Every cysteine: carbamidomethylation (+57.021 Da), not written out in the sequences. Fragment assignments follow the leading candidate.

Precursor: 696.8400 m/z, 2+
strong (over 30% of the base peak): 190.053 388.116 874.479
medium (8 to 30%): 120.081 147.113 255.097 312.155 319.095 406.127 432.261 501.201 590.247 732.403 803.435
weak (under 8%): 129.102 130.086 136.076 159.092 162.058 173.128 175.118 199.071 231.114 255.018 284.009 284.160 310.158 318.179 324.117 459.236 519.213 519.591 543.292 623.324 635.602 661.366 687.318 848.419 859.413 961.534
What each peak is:
  190.05 b1
  388.12 b3-H2O
  874.48 y8
  501.20 b4-H2O
  319.10 b2
  803.44 y7
  406.13 b3
  147.11 y1
  590.25 b5
  732.40 y6
  255.10 b2-CH4SO
  432.26 y3
  519.21 b4
  129.10 y1-H2O
  162.06 a1
  661.37 y5
  130.09 y1-NH3
  159.09 Imm-W
  543.29 y4-NH3
Proposed sequence: (ac)-M(ox)ESIAAATQWVK
Estimated confidence: fairly high, 90%
Other candidates: none
Modified residues: acetylation on the N-terminus and oxidation on M1 | Share of listed intensity explained: 79% | Bonds covered: 9 of 11 | Protein: 17-beta-hydroxysteroid dehydrogenase type 6 (HSD17B6, O14756) | Protein's organism: Homo sapiens | Neutral mass: 1391.665 Da | Stretches of unproven order: T8-Q9, W10-V11

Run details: Species: Homo sapiens. Digestion: trypsin. Fragmentation method: HCD.